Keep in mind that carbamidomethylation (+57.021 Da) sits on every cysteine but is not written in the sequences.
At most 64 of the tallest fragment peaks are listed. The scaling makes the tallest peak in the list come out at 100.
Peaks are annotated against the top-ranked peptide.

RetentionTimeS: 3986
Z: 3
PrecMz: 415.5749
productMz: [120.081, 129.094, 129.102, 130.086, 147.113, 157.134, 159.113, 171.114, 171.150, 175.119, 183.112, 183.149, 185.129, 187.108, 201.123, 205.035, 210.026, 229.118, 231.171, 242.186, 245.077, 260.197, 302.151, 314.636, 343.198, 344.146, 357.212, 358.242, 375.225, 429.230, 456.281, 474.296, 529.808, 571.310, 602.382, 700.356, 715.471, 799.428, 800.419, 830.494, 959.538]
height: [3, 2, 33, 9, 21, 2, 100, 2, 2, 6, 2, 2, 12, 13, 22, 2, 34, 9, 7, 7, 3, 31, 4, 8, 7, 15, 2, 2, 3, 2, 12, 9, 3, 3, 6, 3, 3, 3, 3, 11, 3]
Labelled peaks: y1 147.113; y2 260.197; y3 375.225; y4 474.296; y5 602.382; y6 715.471; y6 2+ 358.242; y7 830.494; y8 959.538; y9 2+ 529.808; b2 187.108; y1-H2O 129.102; y1-NH3 130.086; y2-H2O 242.186; y3-H2O 357.212; y4-H2O 456.281; a2 159.113; internal-VE-CO 201.123; internal-VE 229.118; internal-ED 245.077; internal-KVD 343.198; internal-VED 344.146
Peptide: SVVEDLKVDLK (confidence 0.99)
Mods: none | Calculated monoisotopic mass: 1243.7024 Da | Intensity explained: 76% | Backbone bonds with an ion: 9 of 10

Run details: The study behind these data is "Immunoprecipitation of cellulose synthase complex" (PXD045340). Species: Arabidopsis thaliana. Experimental condition: material: seedlings; genotype: expressing LTi6b-GFP; treatment: control bait LTi6b-GFP; time: 10 days old; extract: GFP-Trap immunoprecipitation, on-bead trypsin digest. Cleaved with trypsin. Measured on Q Exactive (HCD).